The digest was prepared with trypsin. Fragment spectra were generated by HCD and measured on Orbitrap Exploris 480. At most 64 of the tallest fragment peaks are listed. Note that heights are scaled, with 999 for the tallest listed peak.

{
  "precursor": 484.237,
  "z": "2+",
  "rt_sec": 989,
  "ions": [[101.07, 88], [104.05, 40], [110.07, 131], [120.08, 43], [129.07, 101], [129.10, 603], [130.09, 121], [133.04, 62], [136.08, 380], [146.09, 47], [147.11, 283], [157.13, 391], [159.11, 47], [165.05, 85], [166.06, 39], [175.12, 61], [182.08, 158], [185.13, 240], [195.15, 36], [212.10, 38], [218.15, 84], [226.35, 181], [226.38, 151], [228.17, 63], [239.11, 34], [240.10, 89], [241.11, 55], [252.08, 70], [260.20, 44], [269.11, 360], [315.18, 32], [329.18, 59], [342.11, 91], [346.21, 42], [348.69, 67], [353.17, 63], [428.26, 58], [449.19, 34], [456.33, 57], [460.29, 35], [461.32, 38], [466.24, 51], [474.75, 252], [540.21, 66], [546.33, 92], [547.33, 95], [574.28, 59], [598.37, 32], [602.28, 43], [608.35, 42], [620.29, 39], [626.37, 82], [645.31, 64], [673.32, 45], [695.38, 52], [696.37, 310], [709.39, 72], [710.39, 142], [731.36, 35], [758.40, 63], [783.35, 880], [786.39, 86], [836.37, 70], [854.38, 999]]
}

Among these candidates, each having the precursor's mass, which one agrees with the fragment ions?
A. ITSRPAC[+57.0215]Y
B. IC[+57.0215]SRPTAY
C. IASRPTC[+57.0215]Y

IASRPTC[+57.0215]Y, choice C. Matched fragment ions of the b and y series: 5 for A, 3 for B and 9 for C.

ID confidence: 0.95
Labelled peaks: y7 at 854.38, y6 at 783.35, a2 at 157.13, immonium Y at 136.08, b2 at 185.13, y1 at 182.08, y2 at 342.11, b7 at 786.39, b6 at 626.37, y7-H2O at 836.37, y4 at 540.21, a7 at 758.40, immonium C(cam) at 133.04, b4 at 428.26, b6-H2O at 608.35, int. ASR at 315.18, a6 at 598.37